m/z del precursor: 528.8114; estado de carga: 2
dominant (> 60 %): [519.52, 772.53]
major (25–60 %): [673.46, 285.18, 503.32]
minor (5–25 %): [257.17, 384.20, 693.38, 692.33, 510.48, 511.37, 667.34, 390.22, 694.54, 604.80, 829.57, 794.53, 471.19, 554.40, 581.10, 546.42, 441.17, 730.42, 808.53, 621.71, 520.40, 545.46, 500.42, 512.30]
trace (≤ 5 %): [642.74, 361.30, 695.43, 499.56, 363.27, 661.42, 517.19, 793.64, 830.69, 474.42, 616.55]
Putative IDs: {"[Carbamidomethyl]-NLVGILTNR": "70%"}
Annotation: 257.17 (a2), 285.18 (b2), 384.20 (b3), 390.22 (y3), 441.17 (b4), 503.32 (y4), 519.52 (parent-18^2+), 554.40 (b5), 616.55 (y5), 667.34 (b6), 673.46 (y6), 772.53 (y7)

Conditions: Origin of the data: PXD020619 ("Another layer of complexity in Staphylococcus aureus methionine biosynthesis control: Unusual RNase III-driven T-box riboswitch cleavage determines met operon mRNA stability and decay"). This sample is of Staphylococcus aureus subsp. aureus str. Newman origin. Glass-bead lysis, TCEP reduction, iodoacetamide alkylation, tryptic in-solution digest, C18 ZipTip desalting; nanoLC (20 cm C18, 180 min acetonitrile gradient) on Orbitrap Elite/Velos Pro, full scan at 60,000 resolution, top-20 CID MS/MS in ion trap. Conditions of this sample: strain: Newman; material: cells; medium: chemically defined medium without methionine; treatment: methionine addition after methionine deprivation; dose: 10 mM methionine; time: 240 min after methionine addition; method: Orbitrap Elite, label-free. Proteolysis was carried out with trypsin. Dissociation method: CID. Fragments were measured at unit resolution, so match them within 0.5 m/z.